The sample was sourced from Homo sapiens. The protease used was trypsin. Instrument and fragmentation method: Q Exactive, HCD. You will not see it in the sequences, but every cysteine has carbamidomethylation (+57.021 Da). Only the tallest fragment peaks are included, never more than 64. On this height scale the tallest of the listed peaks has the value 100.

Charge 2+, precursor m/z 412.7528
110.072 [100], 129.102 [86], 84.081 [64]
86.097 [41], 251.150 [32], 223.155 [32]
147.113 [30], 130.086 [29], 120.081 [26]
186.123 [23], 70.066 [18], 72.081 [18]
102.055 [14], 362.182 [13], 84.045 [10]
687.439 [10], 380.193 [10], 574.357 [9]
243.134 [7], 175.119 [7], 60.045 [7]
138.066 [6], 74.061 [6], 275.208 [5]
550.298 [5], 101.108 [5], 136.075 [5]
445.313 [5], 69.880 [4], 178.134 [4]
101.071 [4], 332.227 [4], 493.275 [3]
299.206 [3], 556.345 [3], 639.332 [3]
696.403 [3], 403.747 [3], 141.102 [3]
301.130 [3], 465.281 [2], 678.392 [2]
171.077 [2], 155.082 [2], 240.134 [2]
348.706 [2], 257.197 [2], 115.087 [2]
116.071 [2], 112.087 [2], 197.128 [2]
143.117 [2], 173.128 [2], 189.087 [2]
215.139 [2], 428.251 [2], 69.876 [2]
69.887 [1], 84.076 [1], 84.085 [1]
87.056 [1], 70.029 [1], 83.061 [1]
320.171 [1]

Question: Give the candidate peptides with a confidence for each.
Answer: HLELGKK (very high, 99%)

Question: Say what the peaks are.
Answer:
110.072 immonium H
129.102 y1-H2O
84.081 immonium K-NH3
86.097 immonium L/I
251.150 b2
223.155 a2
147.113 y1
130.086 y1-NH3
186.123 internal-GK
102.055 immonium E
362.182 b3-H2O
84.045 immonium E-H2O
687.439 y6
380.193 b3
574.357 y5
243.134 internal-LE
275.208 y2
550.298 b5
101.108 immonium K
445.313 y4
332.227 y3
493.275 b4
299.206 internal-LGK
556.345 y5-H2O
403.747 precursor-H2O^2+
465.281 a4
678.392 b6
257.197 y2-H2O
215.139 internal-LE-CO
428.251 internal-ELGK